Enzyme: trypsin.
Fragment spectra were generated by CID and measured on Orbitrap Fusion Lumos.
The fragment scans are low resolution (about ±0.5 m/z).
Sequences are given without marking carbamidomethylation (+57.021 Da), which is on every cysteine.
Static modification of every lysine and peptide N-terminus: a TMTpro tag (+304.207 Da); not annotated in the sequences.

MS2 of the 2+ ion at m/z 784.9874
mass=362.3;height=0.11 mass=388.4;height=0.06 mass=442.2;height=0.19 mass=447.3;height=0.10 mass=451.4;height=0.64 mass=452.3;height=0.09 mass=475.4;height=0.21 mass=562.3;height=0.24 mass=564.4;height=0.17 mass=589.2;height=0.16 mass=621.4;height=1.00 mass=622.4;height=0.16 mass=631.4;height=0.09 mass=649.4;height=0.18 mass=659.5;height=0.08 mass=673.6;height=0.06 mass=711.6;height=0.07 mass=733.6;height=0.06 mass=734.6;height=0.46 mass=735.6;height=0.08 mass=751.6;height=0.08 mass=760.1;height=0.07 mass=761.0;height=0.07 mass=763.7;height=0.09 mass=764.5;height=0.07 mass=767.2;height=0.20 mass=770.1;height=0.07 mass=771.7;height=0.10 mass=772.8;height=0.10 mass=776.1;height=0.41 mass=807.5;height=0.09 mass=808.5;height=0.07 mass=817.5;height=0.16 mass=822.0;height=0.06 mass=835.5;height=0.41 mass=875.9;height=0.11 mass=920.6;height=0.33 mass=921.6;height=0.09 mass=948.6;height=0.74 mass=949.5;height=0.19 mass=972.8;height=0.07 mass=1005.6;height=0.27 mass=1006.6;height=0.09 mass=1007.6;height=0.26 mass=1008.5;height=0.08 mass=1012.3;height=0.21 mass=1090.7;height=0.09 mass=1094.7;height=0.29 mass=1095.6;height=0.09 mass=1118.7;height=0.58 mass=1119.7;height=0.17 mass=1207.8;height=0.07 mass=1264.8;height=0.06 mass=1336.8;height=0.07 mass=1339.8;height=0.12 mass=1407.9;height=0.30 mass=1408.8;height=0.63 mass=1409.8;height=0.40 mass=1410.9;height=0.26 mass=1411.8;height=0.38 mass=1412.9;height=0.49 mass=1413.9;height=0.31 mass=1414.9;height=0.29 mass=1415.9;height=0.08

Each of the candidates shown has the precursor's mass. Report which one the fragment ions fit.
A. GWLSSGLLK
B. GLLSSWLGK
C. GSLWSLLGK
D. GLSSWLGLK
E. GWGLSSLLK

D; GLSSWLGLK.

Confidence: 99%
Assignments:
362.3: b1
447.3: a2
451.4: y1
452.3: y1 iso1
475.4: b2
562.3: b3
564.4: y2
621.4: y3
622.4: y3 iso1
631.4: b4-H2O
649.4: b4
734.6: y4
735.6: y4 iso1
776.1: prec-H2O++
807.5: a5
817.5: b5-H2O
835.5: b5
920.6: y5
921.6: y5 iso1
948.6: b6
949.5: b6 iso1
1005.6: b7
1006.6: b7 iso1
1007.6: y6
1008.5: y6 iso1
1090.7: a8
1094.7: y7
1095.6: y7 iso1
1118.7: b8
1119.7: b8 iso1
1207.8: y8